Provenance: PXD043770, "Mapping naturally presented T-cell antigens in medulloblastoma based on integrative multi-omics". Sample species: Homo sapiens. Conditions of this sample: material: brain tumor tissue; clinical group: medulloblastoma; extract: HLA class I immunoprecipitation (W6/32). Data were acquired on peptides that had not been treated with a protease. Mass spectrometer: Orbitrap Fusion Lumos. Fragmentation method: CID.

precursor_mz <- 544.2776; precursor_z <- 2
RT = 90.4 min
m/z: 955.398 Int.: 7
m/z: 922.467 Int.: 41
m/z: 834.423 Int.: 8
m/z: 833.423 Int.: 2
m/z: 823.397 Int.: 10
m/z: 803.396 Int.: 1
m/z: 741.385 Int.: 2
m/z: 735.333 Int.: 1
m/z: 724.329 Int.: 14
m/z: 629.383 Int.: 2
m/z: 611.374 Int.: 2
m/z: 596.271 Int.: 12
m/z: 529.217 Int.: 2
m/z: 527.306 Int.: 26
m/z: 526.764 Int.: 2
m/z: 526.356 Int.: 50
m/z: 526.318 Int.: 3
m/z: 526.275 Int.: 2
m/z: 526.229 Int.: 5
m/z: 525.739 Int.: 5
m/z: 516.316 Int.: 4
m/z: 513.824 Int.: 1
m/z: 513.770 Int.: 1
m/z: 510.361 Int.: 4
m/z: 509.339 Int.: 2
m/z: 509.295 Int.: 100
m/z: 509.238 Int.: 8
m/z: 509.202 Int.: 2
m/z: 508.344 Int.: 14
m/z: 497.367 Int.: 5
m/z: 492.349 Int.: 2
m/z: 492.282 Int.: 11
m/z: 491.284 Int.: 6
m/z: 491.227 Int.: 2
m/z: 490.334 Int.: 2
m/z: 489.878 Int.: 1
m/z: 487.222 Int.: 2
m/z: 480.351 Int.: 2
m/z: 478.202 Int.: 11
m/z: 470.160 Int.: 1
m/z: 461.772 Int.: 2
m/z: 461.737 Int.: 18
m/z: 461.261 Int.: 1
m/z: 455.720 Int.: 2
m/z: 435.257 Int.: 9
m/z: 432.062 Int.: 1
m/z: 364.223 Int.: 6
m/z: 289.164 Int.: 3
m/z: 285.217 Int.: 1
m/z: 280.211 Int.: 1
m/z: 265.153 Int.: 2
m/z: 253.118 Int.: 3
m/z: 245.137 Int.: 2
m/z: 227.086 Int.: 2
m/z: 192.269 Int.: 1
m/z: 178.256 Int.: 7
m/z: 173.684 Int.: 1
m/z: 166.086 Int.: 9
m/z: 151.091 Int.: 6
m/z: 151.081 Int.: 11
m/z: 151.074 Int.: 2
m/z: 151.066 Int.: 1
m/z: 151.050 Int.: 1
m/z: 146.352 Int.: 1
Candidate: FFDSVQVVF
How sure: confident
Monoisotopic mass: 1086.5386 Da
Neutral mass: 1086.541 Da
Peak labels: 166.09 = y1, 265.15 = y2, 364.22 = y3, 492.28 = y4, 596.27 = b5, 724.33 = b6, 823.40 = b7, 922.47 = b8